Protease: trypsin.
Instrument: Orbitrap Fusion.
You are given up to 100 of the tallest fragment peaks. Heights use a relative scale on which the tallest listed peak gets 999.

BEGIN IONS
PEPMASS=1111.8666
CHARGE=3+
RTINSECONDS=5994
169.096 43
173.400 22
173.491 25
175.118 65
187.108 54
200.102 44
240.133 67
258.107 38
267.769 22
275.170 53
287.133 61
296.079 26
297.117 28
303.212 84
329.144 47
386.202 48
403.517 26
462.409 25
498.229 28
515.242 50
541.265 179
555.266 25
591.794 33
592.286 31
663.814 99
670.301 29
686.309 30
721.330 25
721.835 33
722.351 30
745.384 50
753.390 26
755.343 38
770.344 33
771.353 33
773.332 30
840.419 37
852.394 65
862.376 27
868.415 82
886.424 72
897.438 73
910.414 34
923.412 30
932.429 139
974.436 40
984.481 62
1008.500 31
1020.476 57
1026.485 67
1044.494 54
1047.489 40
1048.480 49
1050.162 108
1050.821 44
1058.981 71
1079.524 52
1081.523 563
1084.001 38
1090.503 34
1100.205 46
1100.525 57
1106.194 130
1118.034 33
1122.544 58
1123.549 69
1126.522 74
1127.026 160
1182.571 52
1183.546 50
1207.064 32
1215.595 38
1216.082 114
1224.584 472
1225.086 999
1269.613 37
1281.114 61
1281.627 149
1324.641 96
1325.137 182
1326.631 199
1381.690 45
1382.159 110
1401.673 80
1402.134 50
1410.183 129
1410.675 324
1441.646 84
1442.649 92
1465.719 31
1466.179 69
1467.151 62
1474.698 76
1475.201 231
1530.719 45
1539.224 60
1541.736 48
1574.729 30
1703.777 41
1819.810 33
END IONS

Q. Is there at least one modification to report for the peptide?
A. The answer is no.

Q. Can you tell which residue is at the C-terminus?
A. It is arginine (R).

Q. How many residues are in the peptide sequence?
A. 32 residues.

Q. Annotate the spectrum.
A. 175.118 y(1), 303.212 y(2), 753.390 y(6), 840.419 y(7), 897.438 y(8), 984.481 y(9), 1081.523 y(10), 541.265 y(10)^2, 1182.571 y(11), 591.794 y(11)^2, 1269.613 y(12), 1326.631 y(13), 663.814 y(13)^2, 1441.646 y(14), 721.330 y(14)^2, 1703.777 y(16), 852.394 y(16)^2, 1047.489 y(19)^2, 1126.522 y(21)^2, 1224.584 y(23)^2, 1281.114 y(24)^2, 1324.641 y(25)^2, 1410.183 y(27)^2, 1474.698 y(28)^2, 187.108 b(2), 386.202 b(4), 515.242 b(5), 686.309 b(7), 773.332 b(8), 886.424 b(9), 1127.026 b(22)^2, 1215.595 y(23)-H2O^2, 1216.082 y(23)-NH3^2, 1401.673 y(27)-NH3^2, 1466.179 y(28)-NH3^2, 169.096 b(2)-H2O, 240.133 b(3)-H2O, 868.415 b(9)-H2O, 1118.034 b(22)-H2O^2, 1442.649 b(29)-H2O^2, 1106.194 precursor-NH3^3, 200.102 internal AQ, 258.107 internal QE, 287.133 internal SAQ, 329.144 internal AQE, 721.835 y(14)^2 M+1, 1225.086 y(23)^2 M+1, 1325.137 y(25)^2 M+1, 1410.675 y(27)^2 M+1, 1475.201 y(28)^2 M+1

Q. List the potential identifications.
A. VSAQEGNSLPVSAFKDYVDGSTPSGSSAYEKR
Confidence in the match: 99%
Alternative assignments: none

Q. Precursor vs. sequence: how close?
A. The error is -0.5 ppm, given a calculated m/z of 1111.8672.